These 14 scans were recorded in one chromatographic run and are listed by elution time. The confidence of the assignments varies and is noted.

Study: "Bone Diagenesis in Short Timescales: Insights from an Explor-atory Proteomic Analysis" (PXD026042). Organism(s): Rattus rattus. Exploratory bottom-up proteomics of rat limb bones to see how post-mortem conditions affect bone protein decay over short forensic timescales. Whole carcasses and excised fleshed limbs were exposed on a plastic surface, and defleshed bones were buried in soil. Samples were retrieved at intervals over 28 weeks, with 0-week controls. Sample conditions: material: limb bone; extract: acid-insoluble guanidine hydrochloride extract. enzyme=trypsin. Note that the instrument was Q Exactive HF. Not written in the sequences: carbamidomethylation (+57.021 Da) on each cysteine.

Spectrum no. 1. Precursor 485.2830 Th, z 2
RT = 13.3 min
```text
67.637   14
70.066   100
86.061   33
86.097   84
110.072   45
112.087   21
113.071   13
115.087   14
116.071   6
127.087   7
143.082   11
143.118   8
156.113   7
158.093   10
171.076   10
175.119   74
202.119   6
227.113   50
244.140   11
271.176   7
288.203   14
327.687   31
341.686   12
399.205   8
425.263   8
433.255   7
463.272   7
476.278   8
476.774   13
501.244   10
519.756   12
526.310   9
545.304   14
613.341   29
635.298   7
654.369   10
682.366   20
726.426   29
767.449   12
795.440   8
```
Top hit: SRLSTHLR
Confidence: 95%
Precursor mass error: -0.1 ppm | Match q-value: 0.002
Interpreted peaks: 86.097: imm(L/I), 110.072: imm(H), 112.087: imm(R-NH3), 158.093: y1-NH3, 175.119: y1, 227.113: b2-NH3, 244.140: b2, 271.176: y2-NH3, 288.203: y2, 341.686: b6²⁺, 425.263: y3, 433.255: y7-NH3²⁺, 476.278: prec-H2O²⁺, 476.774: prec-NH3²⁺, 526.310: y4, 545.304: b5, 613.341: y5, 654.369: a6, 682.366: b6, 726.426: y6, 767.449: a7, 795.440: b7

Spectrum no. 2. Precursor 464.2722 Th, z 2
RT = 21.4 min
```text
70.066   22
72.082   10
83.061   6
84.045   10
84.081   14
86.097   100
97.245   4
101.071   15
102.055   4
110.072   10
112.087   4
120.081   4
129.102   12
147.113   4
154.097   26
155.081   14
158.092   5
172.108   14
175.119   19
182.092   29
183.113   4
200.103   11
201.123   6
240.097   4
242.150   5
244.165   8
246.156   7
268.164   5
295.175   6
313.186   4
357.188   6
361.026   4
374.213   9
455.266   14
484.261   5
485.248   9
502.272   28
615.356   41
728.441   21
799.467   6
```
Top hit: LAQIQQAR
Confidence: 90%
Precursor mass error: +0.1 ppm
Interpreted peaks: 84.045: imm(Q-NH3), 86.097: imm(L/I), 101.071: imm(Q), 112.087: imm(R-NH3), 158.092: y1-NH3, 172.108: int(AQ-CO), 175.119: y1, 200.103: int(AQ), 242.150: int(QI), 246.156: y2, 295.175: b3-H2O, 313.186: b3, 357.188: y3-NH3, 374.213: y3, 455.266: prec-H2O²⁺, 484.261: y4-H2O, 485.248: y4-NH3, 502.272: y4, 615.356: y5

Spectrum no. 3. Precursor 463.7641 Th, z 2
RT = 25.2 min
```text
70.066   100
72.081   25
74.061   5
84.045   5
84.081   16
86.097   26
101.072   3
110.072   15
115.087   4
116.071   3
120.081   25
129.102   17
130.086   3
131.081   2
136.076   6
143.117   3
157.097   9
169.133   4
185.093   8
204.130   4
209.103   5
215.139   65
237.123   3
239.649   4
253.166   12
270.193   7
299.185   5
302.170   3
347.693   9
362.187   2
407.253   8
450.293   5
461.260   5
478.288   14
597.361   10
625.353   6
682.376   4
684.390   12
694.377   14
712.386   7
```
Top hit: unknown

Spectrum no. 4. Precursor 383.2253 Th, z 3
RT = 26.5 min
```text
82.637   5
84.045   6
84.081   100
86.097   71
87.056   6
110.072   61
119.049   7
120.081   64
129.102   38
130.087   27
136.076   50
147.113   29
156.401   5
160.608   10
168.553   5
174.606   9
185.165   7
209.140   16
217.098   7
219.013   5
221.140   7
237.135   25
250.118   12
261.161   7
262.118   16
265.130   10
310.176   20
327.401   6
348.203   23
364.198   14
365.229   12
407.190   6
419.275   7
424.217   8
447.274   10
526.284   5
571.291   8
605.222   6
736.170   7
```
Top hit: KVHVIFNYK
Confidence: 90%
Precursor mass error: -0.8 ppm | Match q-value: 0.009
Interpreted peaks: 84.081: imm(K-NH3), 86.097: imm(L/I), 87.056: imm(N), 110.072: imm(H), 120.081: imm(F), 129.102: y1-H2O, 130.087: y1-NH3, 136.076: imm(Y), 147.113: y1, 174.606: b3-NH3²⁺, 209.140: int(VH-CO), 237.135: int(VH), 261.161: int(IF), 262.118: int(FN), 310.176: y2, 348.203: b3-NH3, 365.229: b3, 407.190: y3-NH3, 424.217: y3, 447.274: b4-NH3, 571.291: y4

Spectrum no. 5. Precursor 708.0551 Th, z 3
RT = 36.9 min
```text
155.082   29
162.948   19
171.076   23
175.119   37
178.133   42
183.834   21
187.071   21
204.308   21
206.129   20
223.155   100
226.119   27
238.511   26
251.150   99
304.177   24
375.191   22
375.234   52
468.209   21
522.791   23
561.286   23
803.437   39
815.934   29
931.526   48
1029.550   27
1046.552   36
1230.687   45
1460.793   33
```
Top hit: HLAGLGLTEAIDKNKADLSR
Confidence: 90%
Precursor mass error: -5.1 ppm | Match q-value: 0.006
Interpreted peaks: 175.119: y1, 187.071: int(AD), 223.155: a2, 251.150: b2, 304.177: b3-H2O, 375.234: y3, 803.437: y7, 815.934: y15²⁺, 931.526: y8, 1029.550: y9-NH3, 1046.552: y9, 1230.687: y11, 1460.793: y13

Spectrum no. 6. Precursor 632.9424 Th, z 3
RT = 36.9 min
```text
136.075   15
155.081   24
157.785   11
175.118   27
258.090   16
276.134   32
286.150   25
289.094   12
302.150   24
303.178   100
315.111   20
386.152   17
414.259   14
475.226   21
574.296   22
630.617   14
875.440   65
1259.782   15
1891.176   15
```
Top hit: GSFQCGPCQPGFVGDQR
Confidence: 90%
Precursor mass error: +0.6 ppm | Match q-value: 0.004
Interpreted peaks: 155.081: int(GP), 175.118: y1, 258.090: int(PC), 276.134: int(FQ), 286.150: y2-NH3, 302.150: int(PGF), 303.178: y2, 315.111: int(CGP), 386.152: int(PCQ), 475.226: y4, 574.296: y5, 875.440: y8

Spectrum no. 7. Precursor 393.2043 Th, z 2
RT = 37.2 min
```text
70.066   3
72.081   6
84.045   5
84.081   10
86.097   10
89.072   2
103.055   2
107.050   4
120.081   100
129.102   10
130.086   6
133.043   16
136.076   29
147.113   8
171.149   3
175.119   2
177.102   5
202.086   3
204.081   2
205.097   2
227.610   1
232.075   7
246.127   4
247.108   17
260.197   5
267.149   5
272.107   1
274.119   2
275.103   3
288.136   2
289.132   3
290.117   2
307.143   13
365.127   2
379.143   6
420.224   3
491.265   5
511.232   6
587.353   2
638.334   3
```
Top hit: not identified

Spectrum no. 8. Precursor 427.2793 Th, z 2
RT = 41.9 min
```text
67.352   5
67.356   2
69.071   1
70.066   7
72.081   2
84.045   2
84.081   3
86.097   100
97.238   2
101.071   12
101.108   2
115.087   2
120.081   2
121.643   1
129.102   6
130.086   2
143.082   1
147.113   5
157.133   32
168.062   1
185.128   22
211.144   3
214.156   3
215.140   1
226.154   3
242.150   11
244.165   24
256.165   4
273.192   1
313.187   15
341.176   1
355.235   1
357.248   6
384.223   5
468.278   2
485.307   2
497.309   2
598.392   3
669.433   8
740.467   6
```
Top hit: ALPKSLPK
Confidence: 45%
Alternative assignments: another sequence or form - 55%
Interpreted peaks: 70.066: imm(P), 84.081: imm(K-NH3), 86.097: imm(L/I), 101.108: imm(K), 129.102: y1-H2O, 130.086: y1-NH3, 147.113: y1, 157.133: a2, 185.128: b2, 211.144: int(LP), 226.154: y2-H2O, 244.165: y2, 313.187: int(PKS), 357.248: y3, 497.309: b5, 669.433: y6

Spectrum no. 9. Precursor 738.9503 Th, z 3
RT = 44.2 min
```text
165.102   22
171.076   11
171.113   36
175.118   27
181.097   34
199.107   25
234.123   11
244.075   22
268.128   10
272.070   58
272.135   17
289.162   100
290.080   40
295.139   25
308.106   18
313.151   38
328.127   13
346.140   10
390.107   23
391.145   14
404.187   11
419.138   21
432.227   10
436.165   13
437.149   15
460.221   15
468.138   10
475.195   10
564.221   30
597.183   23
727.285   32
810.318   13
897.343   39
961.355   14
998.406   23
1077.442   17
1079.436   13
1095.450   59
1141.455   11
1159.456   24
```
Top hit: ECFCPTNFPTSM(+15.99)YCDNR
Confidence: 99%
Precursor mass error: +0.7 ppm | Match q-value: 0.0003
Interpreted peaks: 171.113: int(PT-CO), 175.118: y1, 181.097: int(PT-H2O), 199.107: int(PT), 272.070: b2-H2O, 272.135: y2-NH3, 289.162: y2, 290.080: b2, 295.139: int(PTN-H2O), 308.106: int(CF), 313.151: int(PTN), 390.107: int(CDN), 404.187: y3, 419.138: b3-H2O, 437.149: b3, 460.221: int(PTNF), 468.138: int(CFC), 564.221: y4, 597.183: b4, 727.285: y5, 810.318: y6-CH4SO, 961.355: y7, 998.406: y8-CH4SO, 1095.450: y9-CH4SO, 1141.455: y9-H2O, 1159.456: y9

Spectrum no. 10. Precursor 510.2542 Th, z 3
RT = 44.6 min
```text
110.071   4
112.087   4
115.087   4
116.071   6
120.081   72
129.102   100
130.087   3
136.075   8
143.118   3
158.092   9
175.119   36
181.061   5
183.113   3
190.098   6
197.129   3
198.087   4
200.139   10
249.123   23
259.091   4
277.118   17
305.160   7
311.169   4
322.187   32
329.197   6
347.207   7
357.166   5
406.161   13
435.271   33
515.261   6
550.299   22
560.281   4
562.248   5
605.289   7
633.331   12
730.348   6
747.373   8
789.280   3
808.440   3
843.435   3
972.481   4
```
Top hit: AKFEELNM(+15.99)DLFR
Confidence: 95%
Precursor mass error: +1.0 ppm | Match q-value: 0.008
Interpreted peaks: 112.087: imm(R-NH3), 120.081: imm(F), 158.092: y1-NH3, 175.119: y1, 183.113: b2-NH3, 200.139: b2, 249.123: int(FE-CO), 259.091: int(EE), 277.118: int(FE), 305.160: y2-NH3, 322.187: y2, 329.197: b3-H2O, 347.207: b3, 406.161: int(FEE), 435.271: y3, 550.299: y4, 605.289: b5, 633.331: y5-CH4SO, 747.373: y6-CH4SO

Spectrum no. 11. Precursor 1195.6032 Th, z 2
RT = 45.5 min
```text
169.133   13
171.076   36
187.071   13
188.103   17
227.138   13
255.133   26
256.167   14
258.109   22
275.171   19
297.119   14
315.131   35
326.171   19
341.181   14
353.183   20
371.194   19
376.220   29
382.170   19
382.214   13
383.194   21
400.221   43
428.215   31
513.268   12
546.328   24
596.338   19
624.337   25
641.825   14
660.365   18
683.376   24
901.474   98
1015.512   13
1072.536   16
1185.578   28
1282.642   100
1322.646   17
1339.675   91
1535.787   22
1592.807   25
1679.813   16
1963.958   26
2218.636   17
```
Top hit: no confident match

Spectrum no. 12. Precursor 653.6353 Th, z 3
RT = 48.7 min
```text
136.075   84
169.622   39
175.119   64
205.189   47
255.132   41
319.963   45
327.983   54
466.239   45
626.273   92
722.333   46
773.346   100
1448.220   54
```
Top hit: STKFSIYNNMFCAGYR
Confidence: 90%
Precursor mass error: +1.3 ppm | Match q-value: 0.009
Interpreted peaks: 136.075: imm(Y), 175.119: y1, 466.239: y4, 626.273: y5, 773.346: y6

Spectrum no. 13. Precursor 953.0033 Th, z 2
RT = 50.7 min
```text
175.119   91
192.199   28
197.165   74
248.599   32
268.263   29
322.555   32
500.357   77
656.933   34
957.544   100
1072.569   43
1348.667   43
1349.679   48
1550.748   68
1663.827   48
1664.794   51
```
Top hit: KILSDFEDSASPDLLVR
Confidence: 90%
Precursor mass error: +1.5 ppm | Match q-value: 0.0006
Interpreted peaks: 175.119: y1, 500.357: y4, 957.544: y9, 1072.569: y10, 1348.667: y12, 1349.679: y12 iso1, 1550.748: y14, 1663.827: y15

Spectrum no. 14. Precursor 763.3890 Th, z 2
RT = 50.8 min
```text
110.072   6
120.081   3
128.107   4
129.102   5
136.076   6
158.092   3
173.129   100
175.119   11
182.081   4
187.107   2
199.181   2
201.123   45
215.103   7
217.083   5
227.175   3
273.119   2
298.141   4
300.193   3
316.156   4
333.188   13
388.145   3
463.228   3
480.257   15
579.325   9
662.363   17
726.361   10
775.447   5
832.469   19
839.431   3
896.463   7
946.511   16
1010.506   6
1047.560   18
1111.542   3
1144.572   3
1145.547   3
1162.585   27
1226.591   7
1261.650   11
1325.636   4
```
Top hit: SIVDTNGIM(+15.99)VFGTR
Confidence: 99%
Precursor mass error: +1.8 ppm | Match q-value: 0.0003
Interpreted peaks: 120.081: imm(F), 158.092: y1-NH3, 173.129: a2, 175.119: y1, 187.107: int(VD-CO), 201.123: b2, 215.103: int(VD), 217.083: int(DT), 273.119: int(TNG), 300.193: b3, 316.156: y3-NH3, 333.188: y3, 388.145: int(DTNG), 463.228: y4-NH3, 480.257: y4, 579.325: y5, 662.363: y6-CH4SO, 726.361: y6, 775.447: y7-CH4SO, 832.469: y8-CH4SO, 839.431: y7, 896.463: y8, 946.511: y9-CH4SO, 1010.506: y9, 1047.560: y10-CH4SO, 1111.542: y10, 1162.585: y11-CH4SO, 1226.591: y11, 1261.650: y12-CH4SO, 1325.636: y12